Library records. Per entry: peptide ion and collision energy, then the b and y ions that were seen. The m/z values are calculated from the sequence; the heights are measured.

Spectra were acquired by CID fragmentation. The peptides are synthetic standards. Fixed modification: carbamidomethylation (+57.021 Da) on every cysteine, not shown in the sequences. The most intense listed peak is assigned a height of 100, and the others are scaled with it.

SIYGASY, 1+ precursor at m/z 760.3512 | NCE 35
269.113 5 (y2)
340.150 2 (y3)
364.187 3 (b3)
397.172 9 (y4)
421.208 6 (b4)
492.245 57 (b5)
560.235 100 (y5)
579.277 60 (b6)
673.319 1 (y6)

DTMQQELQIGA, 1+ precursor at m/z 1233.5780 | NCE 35
733.282 3 (b6)
758.404 1 (y7)
846.366 11 (b7)
974.425 20 (b8)
1087.509 100 (b9)
1144.530 16 (b10)

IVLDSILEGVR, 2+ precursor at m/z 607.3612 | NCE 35
175.119 3 (y1)
213.160 19 (b2)
274.187 6 (y2)
326.244 7 (b3)
331.209 25 (y3)
387.229 3 (y7^2+)
441.271 9 (b4)
460.251 31 (y4)
501.285 25 (y9^2+)
528.303 9 (b5)
550.819 6 (y10^2+)
573.336 42 (y5)
641.387 17 (b6)
686.420 12 (y6)
754.471 14 (b7)
773.452 22 (y7)
883.513 16 (b8)
888.479 38 (y8)
940.535 7 (b9)
1001.563 100 (y9)
1039.603 16 (b10)
1100.631 3 (y10)

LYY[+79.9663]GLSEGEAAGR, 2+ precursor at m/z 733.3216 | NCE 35
232.140 8 (y2)
277.155 9 (b2)
303.178 10 (y3)
374.215 26 (y4)
503.257 7 (y5)
520.184 46 (b3)
560.279 66 (y6)
577.206 19 (b4)
595.248 16 (y11^2+)
676.780 26 (y12^2+)
689.321 36 (y7)
690.290 46 (b5)
776.353 100 (y8)
777.322 25 (b6)
889.437 14 (y9)
906.365 17 (b7)
946.459 72 (y10)
963.386 4 (b8)
1092.429 14 (b9)
1163.466 10 (b10)
1189.489 61 (y11)
1234.503 16 (b11)
1291.524 3 (b12)

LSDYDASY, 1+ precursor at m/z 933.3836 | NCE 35
316.150 4 (b3)
455.177 3 (y4)
479.214 6 (b4)
594.241 35 (b5)
618.241 8 (y5)
665.278 67 (b6)
733.268 8 (y6)
752.310 100 (b7)
820.300 1 (y7)